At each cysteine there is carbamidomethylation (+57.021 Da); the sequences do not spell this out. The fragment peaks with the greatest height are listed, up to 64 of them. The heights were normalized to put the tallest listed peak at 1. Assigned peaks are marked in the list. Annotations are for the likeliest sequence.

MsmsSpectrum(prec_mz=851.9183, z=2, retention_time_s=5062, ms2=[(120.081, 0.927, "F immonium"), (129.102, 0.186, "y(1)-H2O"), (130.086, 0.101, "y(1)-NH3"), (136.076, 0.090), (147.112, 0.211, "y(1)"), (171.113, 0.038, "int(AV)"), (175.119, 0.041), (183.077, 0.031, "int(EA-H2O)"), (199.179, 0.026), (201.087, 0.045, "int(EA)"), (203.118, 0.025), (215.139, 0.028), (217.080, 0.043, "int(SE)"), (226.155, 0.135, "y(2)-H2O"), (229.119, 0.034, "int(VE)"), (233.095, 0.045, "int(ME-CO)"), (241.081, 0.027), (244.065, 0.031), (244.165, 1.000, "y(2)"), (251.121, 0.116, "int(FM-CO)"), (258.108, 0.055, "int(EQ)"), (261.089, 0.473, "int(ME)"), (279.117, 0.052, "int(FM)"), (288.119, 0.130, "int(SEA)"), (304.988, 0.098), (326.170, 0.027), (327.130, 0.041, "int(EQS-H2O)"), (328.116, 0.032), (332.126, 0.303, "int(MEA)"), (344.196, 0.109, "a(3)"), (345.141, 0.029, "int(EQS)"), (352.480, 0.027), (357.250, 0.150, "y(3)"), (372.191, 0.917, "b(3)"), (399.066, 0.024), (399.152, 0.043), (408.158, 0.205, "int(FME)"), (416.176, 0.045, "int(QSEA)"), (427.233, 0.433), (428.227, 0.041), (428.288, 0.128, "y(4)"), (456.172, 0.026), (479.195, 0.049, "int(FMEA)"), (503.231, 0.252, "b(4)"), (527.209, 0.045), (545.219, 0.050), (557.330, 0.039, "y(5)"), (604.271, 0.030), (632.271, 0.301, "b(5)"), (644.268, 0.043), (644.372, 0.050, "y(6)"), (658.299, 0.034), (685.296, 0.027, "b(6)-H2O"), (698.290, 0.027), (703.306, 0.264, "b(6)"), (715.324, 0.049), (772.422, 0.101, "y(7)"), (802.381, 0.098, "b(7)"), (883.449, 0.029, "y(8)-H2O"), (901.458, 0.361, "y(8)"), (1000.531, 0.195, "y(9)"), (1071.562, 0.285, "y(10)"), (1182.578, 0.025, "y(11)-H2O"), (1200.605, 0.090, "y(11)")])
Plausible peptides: {"[Gln->pyro-Glu]-QLFMEAVEQSEALPK": "high, 99%"}
Theoretical neutral mass: 1701.8284 Da | Precursor error: -3.7 ppm | Share of listed intensity explained: 86% | Bonds covered: 12 of 14 | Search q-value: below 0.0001 | Protein: Transport and Golgi organization 2 homolog (Tango2, P54797) | Species: Mus musculus | Observed mass: 1701.822 Da

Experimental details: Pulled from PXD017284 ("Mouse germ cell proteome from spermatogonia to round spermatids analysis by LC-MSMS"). Organism: Mus musculus. Recorded for this sample: material: male germ cells; fraction: fraction 1. The protein sample was treated with trypsin for digestion. Spectra were acquired by HCD fragmentation; the instrument was Q Exactive HF.